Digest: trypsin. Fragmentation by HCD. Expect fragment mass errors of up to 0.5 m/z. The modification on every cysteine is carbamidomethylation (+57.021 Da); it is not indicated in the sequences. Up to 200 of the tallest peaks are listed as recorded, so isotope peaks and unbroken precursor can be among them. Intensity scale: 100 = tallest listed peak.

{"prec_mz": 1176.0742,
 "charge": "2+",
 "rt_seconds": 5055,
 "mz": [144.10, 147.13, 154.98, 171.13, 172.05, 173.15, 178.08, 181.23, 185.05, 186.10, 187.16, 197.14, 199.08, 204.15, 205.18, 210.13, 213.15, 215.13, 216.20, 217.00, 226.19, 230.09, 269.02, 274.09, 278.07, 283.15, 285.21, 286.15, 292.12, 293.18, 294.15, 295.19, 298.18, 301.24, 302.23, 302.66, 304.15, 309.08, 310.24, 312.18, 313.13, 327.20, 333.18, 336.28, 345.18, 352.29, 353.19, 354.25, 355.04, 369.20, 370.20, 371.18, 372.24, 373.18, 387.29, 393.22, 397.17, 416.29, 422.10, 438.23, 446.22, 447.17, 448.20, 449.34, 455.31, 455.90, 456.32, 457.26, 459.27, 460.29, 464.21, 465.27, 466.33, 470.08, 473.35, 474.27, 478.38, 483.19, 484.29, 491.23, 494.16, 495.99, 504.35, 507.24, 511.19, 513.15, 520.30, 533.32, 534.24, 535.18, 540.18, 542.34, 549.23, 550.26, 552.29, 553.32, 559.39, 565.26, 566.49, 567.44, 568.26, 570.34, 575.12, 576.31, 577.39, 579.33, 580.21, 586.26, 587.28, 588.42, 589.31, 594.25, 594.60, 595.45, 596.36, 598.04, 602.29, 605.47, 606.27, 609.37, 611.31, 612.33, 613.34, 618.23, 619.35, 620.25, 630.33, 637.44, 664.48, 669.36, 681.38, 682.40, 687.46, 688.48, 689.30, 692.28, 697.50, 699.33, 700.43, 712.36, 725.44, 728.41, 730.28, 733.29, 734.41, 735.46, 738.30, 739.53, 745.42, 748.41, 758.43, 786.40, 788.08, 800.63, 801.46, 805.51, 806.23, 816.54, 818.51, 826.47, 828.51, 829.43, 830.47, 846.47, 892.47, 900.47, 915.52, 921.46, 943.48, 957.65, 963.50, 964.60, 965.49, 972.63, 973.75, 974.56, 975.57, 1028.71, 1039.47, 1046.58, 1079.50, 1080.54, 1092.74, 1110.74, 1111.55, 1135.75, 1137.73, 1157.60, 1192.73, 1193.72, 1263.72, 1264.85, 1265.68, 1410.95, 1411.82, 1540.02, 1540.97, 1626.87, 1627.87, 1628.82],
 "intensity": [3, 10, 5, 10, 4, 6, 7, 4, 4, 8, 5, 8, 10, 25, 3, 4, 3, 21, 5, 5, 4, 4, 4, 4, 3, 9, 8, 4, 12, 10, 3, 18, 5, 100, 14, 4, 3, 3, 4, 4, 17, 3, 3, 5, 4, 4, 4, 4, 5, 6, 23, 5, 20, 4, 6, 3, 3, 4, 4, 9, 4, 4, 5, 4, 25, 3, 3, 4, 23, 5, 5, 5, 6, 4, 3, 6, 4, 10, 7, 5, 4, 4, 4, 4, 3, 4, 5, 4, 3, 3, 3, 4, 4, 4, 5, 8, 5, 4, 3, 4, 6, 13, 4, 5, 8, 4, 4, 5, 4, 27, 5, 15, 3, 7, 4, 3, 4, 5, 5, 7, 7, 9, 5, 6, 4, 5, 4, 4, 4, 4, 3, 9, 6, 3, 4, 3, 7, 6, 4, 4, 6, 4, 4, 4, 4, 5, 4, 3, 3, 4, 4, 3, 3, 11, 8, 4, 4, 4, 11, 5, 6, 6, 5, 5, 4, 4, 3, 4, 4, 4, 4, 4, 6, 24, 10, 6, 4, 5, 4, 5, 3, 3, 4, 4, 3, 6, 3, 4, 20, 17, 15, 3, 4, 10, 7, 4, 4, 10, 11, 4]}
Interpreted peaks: 147.13 is y1 +K; 204.15 is y2 +G; 301.24 is y3 +P; 372.24 is y4 +A; 459.27 is y5 +S; 588.42 is y6 +E; 687.46 is y7 +V; 800.63 is y8 +L; 915.52 is y9 +D; 972.63 is y10 +G; 1192.73 is y12 +GY; 1263.72 is y13 +A; 1410.95 is y14 +F; 1626.87 is y16 +SE; 612.33 is b6; 725.44 is b7 +L; 186.10 is y2-18; 283.15 is y3-18; 570.34 is y6-18; 594.25 is b6-18; 215.13 is a2; 373.18 is y4+i; 460.29 is y5+i; 589.31 is y6+i; 688.48 is y7+i; 973.75 is y10+i; 1193.72 is y12+i; 1264.85 is y13+i; 1411.82 is y14+i; 1627.87 is y16+i
Peptide: EIPTNGLSEFAGYGDLVESAPGK (prob. 99%)
Modified residues: none
Chemical formula: C104H159N25O37
Calculated mass: 2350.1329 Da
Explained intensity: 34%
Bonds covered: 15 of 22
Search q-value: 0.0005
Precursor neutral mass: 2350.134 Da
Residues whose order the peaks leave open: E1-G6, S8-E9, G12-Y13